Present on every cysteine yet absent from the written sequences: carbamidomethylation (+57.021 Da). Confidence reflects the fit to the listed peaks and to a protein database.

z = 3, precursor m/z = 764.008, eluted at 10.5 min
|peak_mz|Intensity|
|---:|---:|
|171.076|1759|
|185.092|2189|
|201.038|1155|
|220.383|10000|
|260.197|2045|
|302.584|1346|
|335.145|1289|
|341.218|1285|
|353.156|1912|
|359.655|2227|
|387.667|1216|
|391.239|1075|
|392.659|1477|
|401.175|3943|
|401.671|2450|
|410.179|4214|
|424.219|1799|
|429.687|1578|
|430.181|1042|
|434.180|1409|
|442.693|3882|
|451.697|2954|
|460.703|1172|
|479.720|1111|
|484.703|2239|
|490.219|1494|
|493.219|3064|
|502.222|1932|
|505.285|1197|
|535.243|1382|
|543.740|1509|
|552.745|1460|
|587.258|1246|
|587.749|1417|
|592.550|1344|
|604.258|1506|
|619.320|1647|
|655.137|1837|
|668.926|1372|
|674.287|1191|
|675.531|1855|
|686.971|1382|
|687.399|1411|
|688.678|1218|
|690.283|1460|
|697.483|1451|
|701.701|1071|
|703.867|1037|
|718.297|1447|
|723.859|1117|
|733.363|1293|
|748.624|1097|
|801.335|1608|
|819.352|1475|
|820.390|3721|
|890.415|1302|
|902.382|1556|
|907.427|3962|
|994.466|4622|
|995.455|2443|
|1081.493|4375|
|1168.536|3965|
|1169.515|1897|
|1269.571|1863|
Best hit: TNHHNNTTTTSSSSSNNNMLK
Confidence: very high
Next best: none in contention
Modified residues: none | Molecular formula: C88H144N32O38S | Explained intensity: 49% | Backbone bonds with an ion: 17 of 20 | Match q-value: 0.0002 | From protein: Erythrocyte membrane-associated antigen (PF3D7_0703500, Q8IC35) | Species: Plasmodium falciparum | Precursor neutral mass: 2289.002 Da | Residues the ladder does not order: T1-H3, L20-K21
Marked peaks: [(260.197, "y2"), (335.145, "b3-H2O"), (353.156, "b3"), (359.655, "b6++"), (391.239, "y3"), (401.175, "b7-H2O++"), (401.671, "b7-NH3++"), (410.179, "b7++"), (451.697, "b8-H2O++"), (460.703, "b8++"), (490.219, "b4"), (502.222, "b9-H2O++"), (505.285, "y4"), (552.745, "b10-H2O++"), (604.258, "b5"), (619.320, "y5"), (718.297, "b6"), (733.363, "y6"), (801.335, "b7-H2O"), (819.352, "b7"), (820.390, "y7"), (890.415, "y8-NH3"), (902.382, "b8-H2O"), (907.427, "y8"), (994.466, "y9"), (1081.493, "y10"), (1168.536, "y11"), (1269.571, "y12")]

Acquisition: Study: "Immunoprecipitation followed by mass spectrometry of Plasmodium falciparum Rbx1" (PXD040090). The sample comes from Plasmodium falciparum 3D7. Interaction partners of the Plasmodium falciparum RING-box protein Rbx1 were identified by Myc-Trap immunoprecipitation from parasites episomally expressing myc-tagged PfRbx1. Wild type D10 parasites processed the same way served as the control, with three experiments each. Sample conditions: genotype: episomal PfRbx1-myc expression; treatment: Myc-Trap immunoprecipitation; extract: anti-Myc immunoprecipitate eluate. Cleavage enzyme: trypsin. For these measurements the instrument was Q Exactive HF and fragmentation was done by HCD.